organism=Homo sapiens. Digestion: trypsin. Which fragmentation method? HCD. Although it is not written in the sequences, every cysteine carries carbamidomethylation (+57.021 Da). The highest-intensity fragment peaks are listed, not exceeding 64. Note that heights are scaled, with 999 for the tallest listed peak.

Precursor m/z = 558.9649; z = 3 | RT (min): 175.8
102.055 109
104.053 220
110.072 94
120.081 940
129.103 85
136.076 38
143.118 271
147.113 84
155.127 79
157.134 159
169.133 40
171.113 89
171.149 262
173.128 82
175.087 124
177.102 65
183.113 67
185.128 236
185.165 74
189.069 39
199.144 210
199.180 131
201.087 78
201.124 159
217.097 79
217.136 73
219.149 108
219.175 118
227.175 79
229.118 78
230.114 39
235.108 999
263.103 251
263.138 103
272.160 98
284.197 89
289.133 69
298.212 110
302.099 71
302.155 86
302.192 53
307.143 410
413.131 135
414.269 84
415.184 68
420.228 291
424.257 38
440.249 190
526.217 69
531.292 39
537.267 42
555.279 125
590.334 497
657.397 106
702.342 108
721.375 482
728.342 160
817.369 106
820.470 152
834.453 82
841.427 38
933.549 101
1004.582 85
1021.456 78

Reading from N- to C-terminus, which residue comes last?
Lysine, written K.

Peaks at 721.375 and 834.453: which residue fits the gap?
The gap is 113.078, which matches leucine or isoleucine (L/I), residue mass 113.084.

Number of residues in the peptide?
Number of residues: 15.

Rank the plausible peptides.
VVVEN[Deamidated]GELIMGILCK - 99%

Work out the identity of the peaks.
102.055 E immonium; 104.053 M immonium; 129.103 y1-18; 147.113 y1; 171.149 a2; 199.144 b2; 284.197 int GIL; 289.133 y2-18; 298.212 b3; 302.099 int EN[Deamidated]G; 302.155 int IMG; 307.143 y2; 415.184 int N[Deamidated]GEL; 420.228 y3; 590.334 y5; 721.375 y6; 728.342 b7; 834.453 y7; 841.427 b8

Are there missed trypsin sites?
Zero missed sites.

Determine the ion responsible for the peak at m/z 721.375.
The m/z 721.375 peak is y6, meaning the last 6 residues (MGILCK), charge 1+.